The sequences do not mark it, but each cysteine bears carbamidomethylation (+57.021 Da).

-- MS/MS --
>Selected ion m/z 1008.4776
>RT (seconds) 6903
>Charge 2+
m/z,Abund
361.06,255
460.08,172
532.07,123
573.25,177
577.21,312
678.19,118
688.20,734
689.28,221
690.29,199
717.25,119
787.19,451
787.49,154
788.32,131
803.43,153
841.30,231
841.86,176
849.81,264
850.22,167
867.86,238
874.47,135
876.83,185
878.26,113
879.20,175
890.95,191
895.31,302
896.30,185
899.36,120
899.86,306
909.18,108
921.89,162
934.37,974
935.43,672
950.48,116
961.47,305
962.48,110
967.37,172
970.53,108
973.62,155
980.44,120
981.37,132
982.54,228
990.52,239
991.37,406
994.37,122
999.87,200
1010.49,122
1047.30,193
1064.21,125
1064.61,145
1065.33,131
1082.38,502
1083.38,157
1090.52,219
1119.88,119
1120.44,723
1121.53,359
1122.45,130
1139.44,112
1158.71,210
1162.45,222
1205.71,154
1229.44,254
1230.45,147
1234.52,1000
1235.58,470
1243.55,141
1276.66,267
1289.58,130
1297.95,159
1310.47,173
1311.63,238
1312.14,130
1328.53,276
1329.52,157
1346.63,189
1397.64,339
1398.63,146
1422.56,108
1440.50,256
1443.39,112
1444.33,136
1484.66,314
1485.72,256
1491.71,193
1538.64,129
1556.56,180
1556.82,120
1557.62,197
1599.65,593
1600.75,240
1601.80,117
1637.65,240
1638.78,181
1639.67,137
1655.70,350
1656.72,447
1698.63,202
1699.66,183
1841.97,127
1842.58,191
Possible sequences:
#1 SMVVDSYNWFVDLVADR [99%]
Formula: C91H134N22O28S | Cleavages seen: 13 of 16 | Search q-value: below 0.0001 | Observed mass: 2014.941 Da | Stretches of unproven order: S1-M2, A15-R17
Labelled peaks:
361.06  y3
460.08  y4
573.25  y5
688.20  y6
787.19  y7
934.37  y8
1120.44  y9
1234.52  y10
1397.64  y11
1484.66  y12
1599.65  y13
1698.63  y14
849.81  y14++
899.86  y15++
532.07  b5
1082.38  b9
1229.44  b10
1328.53  b11
1443.39  b12
1556.56  b13
1655.70  b14
878.26  b8-H2O
879.20  b8-NH3
1065.33  b9-NH3
1310.47  b11-H2O
1538.64  b13-H2O
1637.65  b14-H2O
689.28  y6 isotope
935.43  y8 isotope
1083.38  b9 isotope
1121.53  y9 isotope
1230.45  b10 isotope
1235.58  y10 isotope
1329.52  b11 isotope
1398.63  y11 isotope
1485.72  y12 isotope
1600.75  y13 isotope
1638.78  b14-H2O isotope
1656.72  b14 isotope
1699.66  y14 isotope

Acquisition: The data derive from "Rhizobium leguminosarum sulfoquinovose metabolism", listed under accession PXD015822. organism=Rhizobium cf. leguminosarum. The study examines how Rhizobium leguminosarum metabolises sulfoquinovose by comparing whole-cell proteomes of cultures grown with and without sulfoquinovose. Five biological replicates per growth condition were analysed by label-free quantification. Experimental condition: material: whole cell lysate; treatment: sulfoquinovose. The digesting enzyme was trypsin. Instrument: LTQ Orbitrap Elite (fragmentation by CID). Fragments were measured at unit resolution, so match them within 0.5 m/z.